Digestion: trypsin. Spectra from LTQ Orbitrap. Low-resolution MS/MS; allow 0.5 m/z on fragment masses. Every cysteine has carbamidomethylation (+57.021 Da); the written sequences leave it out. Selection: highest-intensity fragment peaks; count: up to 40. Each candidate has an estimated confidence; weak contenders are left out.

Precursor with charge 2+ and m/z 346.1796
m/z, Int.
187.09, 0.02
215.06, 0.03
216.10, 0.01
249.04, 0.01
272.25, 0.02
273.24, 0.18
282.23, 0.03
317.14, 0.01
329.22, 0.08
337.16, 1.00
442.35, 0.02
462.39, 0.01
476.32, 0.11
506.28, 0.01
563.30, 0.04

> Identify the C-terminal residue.
R = arginine.

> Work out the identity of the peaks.
329.22 [y3]; 476.32 [y4]; 563.30 [y5]; 282.23 [y5^2]; 273.24 [y5-H2O^2]; 337.16 [parent-H2O^2]

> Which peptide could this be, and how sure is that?
AGSFGPR (confidence 98%)

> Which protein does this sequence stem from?
Acetyl-CoA carboxylase 1 (ACC1, Q8S6N5), residues 1618 to 1624 (shared; other genes: 1).

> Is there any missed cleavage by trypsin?
Zero.